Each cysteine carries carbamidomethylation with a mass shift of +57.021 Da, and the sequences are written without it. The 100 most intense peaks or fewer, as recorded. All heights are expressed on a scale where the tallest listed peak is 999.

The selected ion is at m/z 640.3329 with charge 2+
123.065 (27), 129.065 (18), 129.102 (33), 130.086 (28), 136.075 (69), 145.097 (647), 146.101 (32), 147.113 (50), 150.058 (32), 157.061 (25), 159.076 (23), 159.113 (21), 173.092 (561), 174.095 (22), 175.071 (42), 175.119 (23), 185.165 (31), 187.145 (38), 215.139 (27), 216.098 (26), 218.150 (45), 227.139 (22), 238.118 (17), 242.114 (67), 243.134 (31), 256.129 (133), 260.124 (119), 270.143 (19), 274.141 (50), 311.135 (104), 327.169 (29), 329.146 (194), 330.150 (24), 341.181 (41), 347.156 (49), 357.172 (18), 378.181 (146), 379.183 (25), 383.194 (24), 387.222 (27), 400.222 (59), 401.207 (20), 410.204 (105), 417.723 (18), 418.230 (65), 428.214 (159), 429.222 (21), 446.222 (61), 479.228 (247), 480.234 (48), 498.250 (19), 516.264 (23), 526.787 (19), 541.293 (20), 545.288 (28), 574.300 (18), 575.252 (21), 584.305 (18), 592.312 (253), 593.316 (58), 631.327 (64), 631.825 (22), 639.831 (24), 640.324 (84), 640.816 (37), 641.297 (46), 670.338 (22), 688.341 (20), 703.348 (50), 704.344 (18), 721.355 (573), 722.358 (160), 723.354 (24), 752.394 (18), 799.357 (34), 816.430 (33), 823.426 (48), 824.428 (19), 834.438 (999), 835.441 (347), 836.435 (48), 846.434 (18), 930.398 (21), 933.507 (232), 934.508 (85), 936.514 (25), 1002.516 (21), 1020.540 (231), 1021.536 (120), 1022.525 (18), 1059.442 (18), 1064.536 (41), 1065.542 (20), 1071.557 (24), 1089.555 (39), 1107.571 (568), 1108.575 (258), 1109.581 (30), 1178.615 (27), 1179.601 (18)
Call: TASSVIELTCAK - 99%
Modifications: only the fixed ones; Formula: C53H94N14O20S; Theoretical neutral mass: 1278.6490 Da; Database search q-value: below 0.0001; From protein: Cation-independent mannose-6-phosphate receptor (Igf2r, Q07113); Position in protein: 2080-2091; Taxon: Mus musculus; Residues the ladder does not order: none
Assigned peaks:
mz,ion
129.102,y_1-H2O
130.086,y_1-NH3
145.097,a_2
146.101,a_2 iso1
147.113,y_1
157.061,internal-SS-H2O
159.076,internal-AS
173.092,b_2
174.095,b_2 iso1
175.071,internal-SS
187.145,internal-LT-CO
215.139,internal-LT
218.150,y_2
242.114,b_3-H2O
243.134,internal-IE
256.129,internal-SSV-H2O
260.124,b_3
274.141,internal-SSV
329.146,b_4-H2O
330.150,b_4-H2O iso1
347.156,b_4
378.181,y_3
379.183,y_3 iso1
387.222,internal-SSVI
417.723,y_7++
418.230,a_5
428.214,b_5-H2O
446.222,b_5
479.228,y_4
480.234,y_4 iso1
541.293,b_6-H2O
545.288,y_10-H2O++
574.300,y_5-H2O
592.312,y_5
593.316,y_5 iso1
631.327,parent-H2O++
631.825,parent-H2O++ iso1
670.338,b_7-H2O
703.348,y_6-H2O
721.355,y_6
722.358,y_6 iso1
816.430,y_7-H2O
834.438,y_7
835.441,y_7 iso1
933.507,y_8
934.508,y_8 iso1
1020.540,y_9
1021.536,y_9 iso1
1089.555,y_10-H2O
1107.571,y_10
1108.575,y_10 iso1
1109.581,y_10 iso2
1178.615,y_11

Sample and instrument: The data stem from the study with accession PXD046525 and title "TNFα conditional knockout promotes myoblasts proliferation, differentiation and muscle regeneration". Sample: Mus musculus. The enzyme used for digestion was trypsin. Run on Orbitrap Exploris 480, fragmented with HCD.